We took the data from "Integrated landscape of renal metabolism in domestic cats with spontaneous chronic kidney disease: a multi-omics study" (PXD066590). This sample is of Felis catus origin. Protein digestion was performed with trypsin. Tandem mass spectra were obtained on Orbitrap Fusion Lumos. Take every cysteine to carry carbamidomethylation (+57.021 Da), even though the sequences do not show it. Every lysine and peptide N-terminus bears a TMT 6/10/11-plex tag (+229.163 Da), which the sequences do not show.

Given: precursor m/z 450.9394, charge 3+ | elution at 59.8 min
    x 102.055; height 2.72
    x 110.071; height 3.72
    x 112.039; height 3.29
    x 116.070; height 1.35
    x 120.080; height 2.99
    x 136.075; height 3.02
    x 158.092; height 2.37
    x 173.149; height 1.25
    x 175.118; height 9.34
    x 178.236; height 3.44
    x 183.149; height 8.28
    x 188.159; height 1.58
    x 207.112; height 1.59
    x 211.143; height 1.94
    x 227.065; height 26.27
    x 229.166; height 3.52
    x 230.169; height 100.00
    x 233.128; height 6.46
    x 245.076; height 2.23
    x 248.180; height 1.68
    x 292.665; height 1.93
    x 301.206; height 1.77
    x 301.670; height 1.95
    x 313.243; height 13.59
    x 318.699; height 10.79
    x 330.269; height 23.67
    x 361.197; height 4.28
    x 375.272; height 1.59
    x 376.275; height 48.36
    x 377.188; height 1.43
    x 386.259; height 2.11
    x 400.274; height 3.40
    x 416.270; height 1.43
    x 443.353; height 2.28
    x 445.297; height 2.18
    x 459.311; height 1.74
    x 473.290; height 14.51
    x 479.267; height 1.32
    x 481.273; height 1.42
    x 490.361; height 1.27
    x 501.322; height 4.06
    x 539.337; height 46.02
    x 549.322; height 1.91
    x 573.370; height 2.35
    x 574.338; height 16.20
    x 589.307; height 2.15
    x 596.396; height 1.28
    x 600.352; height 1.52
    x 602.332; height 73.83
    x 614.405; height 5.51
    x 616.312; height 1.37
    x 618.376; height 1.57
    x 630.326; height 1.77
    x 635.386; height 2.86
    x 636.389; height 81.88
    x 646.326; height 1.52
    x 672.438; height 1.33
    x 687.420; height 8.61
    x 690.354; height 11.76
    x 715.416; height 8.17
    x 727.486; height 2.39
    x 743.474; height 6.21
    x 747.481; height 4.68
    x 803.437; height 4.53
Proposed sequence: SLGDYPLK
Estimated probability: 45%
Measured neutral mass: 1349.796 Da
Fragment ions:
imm Y: 136.075
whole tag: 230.169
y1: 376.275
a3: 459.311
a4: 574.338
b4: 602.332